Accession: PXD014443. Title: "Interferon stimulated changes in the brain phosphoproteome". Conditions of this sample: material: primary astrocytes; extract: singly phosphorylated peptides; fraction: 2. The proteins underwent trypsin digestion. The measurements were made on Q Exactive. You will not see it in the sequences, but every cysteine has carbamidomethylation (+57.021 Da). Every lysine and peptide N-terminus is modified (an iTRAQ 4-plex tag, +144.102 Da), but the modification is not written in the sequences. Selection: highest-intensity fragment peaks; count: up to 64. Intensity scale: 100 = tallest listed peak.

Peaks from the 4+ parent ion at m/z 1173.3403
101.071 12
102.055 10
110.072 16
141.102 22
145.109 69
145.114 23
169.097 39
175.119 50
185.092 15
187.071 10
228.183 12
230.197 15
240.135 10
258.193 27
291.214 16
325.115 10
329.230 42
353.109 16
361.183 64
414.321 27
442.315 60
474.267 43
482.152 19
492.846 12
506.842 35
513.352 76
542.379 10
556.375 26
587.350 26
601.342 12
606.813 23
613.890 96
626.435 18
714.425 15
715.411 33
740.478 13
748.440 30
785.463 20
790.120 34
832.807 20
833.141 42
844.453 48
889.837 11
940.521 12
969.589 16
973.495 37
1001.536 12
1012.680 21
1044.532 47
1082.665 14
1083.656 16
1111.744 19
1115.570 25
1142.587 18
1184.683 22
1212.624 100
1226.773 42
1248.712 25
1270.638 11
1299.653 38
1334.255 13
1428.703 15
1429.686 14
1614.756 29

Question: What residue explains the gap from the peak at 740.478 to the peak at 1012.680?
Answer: The step is 272.202; lysine (K) with an iTRAQ 4-plex tag has residue mass 272.197 and matches it.

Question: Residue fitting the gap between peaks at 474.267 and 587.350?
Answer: The observed gap, 113.083, agrees with the residue mass of leucine or isoleucine (L/I), 113.084.

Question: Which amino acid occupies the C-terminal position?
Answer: Arginine [R].

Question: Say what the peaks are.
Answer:
| m/z | ion |
|---|---|
| 175.119 | y1 +R |
| 361.183 | y3 +GE |
| 474.267 | y4 +L |
| 587.350 | y5 +L |
| 715.411 | y6 +Q |
| 844.453 | y7 +E |
| 973.495 | y8 +E |
| 1044.532 | y9 +A |
| 1115.570 | y10 +A |
| 1212.624 | y11 +P |
| 606.813 | y11²⁺ |
| 1299.653 | y12 +S |
| 1428.703 | y13 +E |
| 1614.756 | y15 +GE |
| 258.193 | b1 +I |
| 329.230 | b2 +A |
| 442.315 | b3 +L |
| 513.352 | b4 +A |
| 626.435 | b5 +L |
| 740.478 | b6 +N |
| 1012.680 | b7 +K |
| 506.842 | b7²⁺ |
| 1111.744 | b8 +V |
| 556.375 | b8²⁺ |
| 1226.773 | b9 +D |
| 613.890 | b9²⁺ |
| 748.440 | b12²⁺ +GPD |
| 1083.656 | b17²⁺ |
| 1184.683 | b19²⁺ +SD |
| 790.120 | b19³⁺ |
| 1248.712 | b20²⁺ +Q |
| 832.807 | b20³⁺ |
| 230.197 | a1 |
| 414.321 | a3 |
| 141.102 | int PA-CO |
| 169.097 | int PA |
| 185.092 | int SP |
| 187.071 | int GE |
| 240.135 | int PAA |
| 601.342 | int NKVD |
| 101.071 | immonium Q |
| 102.055 | immonium E |
| 145.109 | cleaved tag |
| 833.141 | b20³⁺ iso1 |

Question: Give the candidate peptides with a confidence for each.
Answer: IALALNKVDGPDVALKDSDQVAQS[Phospho]DGEESPAAEEQLLGER, probable, 95%

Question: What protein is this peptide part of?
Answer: Protein transport protein Sec31A (Sec31a, Q3UPL0), residues 503 to 542.

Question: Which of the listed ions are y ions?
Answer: y1, y3, y4, y5, y6, y7, y8, y9, y10, y11, y12, y13 and y15.

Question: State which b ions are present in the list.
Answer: b1, b2, b3, b4, b5, b6, b7, b8, b9, b12, b17, b19 and b20.